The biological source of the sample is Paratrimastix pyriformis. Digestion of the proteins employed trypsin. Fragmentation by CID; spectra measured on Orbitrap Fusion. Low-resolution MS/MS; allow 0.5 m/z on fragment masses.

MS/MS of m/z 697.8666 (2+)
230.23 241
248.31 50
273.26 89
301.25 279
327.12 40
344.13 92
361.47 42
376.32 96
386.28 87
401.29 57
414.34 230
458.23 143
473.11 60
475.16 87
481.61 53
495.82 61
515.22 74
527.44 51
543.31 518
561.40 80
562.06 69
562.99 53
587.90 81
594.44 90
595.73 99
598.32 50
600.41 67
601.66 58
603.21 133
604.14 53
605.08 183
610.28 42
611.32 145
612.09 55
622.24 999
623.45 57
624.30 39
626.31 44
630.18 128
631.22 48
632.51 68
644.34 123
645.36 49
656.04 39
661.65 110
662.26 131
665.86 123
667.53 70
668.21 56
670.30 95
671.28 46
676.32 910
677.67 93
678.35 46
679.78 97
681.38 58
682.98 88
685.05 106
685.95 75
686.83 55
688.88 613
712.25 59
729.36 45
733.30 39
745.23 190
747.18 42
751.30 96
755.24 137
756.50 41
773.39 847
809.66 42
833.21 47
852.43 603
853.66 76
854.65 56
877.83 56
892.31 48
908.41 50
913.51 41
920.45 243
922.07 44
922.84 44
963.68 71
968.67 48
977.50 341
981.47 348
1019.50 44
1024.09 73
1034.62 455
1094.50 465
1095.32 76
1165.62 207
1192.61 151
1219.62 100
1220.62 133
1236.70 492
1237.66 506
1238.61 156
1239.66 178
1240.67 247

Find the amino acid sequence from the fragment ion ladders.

A neutral mass of 1393.719 Da follows from the precursor at m/z 697.8666 with charge 2+.

We read the y series from the C-terminus, starting from water plus a proton (19.018):
y(n) 475.16: +456.14 = tentatively K(+229.16) + V, order unknown
y(n) 622.24: +147.08 = F
y(n) 751.30: +129.06 = E
y(n) 852.43: +101.13 = T
y(n) 981.47: +129.04 = E
y(n) 1094.50: +113.03 = L/I
Last y ion to MH+: 300.23 = A with the terminal +229.16

We read the b series from the N-terminus, starting from a proton (1.007):
b1 301.25: +300.24 = A with the terminal +229.16
b2 414.34: +113.09 = L/I
b3 543.31: +128.97 = E
b4 644.34: +101.03 = T
b5 773.39: +129.05 = E
b6 920.45: +147.06 = F
b7 977.50: +57.05 = G
b8 1034.62: +57.12 = G
b9 1220.62: +186.00 = W
Beyond the last b ion, up to the whole peptide (MH+, less water): 156.10 = R

Calculated mass 1393.719 Da; matched peptide [+229.1629]-ALETEFGGWR. The masses do not tell L from I, so that choice is not read from the ladders.

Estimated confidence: firm
Marked peaks: {"622.24": "y5", "773.39": "b5", "688.88": "parent-H2O++", "852.43": "y7", "543.31": "b3", "1094.50": "y9", "1034.62": "b8", "981.47": "y8", "977.50": "b7", "301.25": "b1", "920.45": "b6", "414.34": "b2", "1192.61": "a9", "458.23": "y4-NH3", "1220.62": "b9", "644.34": "b4", "376.32": "y6++", "751.30": "y6", "344.13": "y2-NH3", "273.26": "a1", "386.28": "a2", "475.16": "y4", "1095.32": "y9 13C", "645.36": "b4 13C", "626.31": "b4-H2O", "733.30": "y6-H2O"}